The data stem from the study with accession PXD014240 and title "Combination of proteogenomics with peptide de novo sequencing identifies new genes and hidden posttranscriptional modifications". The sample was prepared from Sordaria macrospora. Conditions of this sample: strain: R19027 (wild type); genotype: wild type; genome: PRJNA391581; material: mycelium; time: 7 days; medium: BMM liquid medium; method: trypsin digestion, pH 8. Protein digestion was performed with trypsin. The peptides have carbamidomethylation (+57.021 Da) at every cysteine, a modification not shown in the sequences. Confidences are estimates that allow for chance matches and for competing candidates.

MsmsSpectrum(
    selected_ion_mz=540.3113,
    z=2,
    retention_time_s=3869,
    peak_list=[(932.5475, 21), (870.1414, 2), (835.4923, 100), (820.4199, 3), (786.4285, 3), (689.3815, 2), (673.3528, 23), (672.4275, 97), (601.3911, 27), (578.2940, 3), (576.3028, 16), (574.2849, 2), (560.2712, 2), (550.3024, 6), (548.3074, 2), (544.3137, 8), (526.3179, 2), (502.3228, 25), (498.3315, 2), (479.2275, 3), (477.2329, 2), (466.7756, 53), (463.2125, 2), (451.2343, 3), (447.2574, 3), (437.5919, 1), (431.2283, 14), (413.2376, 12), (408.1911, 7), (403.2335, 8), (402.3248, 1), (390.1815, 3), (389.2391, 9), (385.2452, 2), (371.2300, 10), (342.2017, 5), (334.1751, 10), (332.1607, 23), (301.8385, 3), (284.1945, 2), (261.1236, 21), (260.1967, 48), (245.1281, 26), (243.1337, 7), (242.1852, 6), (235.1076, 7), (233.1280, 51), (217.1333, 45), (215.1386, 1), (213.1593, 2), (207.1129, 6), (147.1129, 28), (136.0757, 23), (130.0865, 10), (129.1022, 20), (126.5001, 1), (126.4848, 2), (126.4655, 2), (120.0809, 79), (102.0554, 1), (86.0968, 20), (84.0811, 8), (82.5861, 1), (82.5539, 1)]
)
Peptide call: FPYAVLEIK
Confidence: 99%
Modifications: none | Molecular formula: C54H82N10O13 | Theoretical neutral mass: 1078.6063 Da | Error: +1.6 ppm | Intensity explained: 94% | Bonds covered: 8 of 8 | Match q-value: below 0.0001 | Precursor neutral mass: 1078.608 Da
Peak labels: imm. K-NH3 = 84.0811; imm. L/I = 86.0968; imm. E = 102.0554; imm. F = 120.0809; y1-H2O = 129.1022; y1-NH3 = 130.0865; imm. Y = 136.0757; y1 = 147.1129; YA-CO internal = 207.1129; VL internal = 213.1593; LE-CO internal = 215.1386; a2 = 217.1333; PY-CO internal = 233.1280; YA internal = 235.1076; y2-H2O = 242.1852; LE internal = 243.1337; b2 = 245.1281; y2 = 260.1967; PY internal = 261.1236; AVL internal = 284.1945; PYA internal = 332.1607; YAV internal = 334.1751; VLE internal = 342.2017; y3-H2O = 371.2300; y3 = 389.2391; b3-H2O = 390.1815; b3 = 408.1911; AVLE internal = 413.2376; PYAV internal = 431.2283; YAVL internal = 447.2574; a4 = 451.2343; y8^2 = 466.7756; b4 = 479.2275; y4 = 502.3228; PYAVL internal = 544.3137; a5 = 550.3024; b5 = 578.2940; y5 = 601.3911; y6 = 672.4275; PYAVLE internal = 673.3528; b7 = 820.4199; y7 = 835.4923; y8 = 932.5475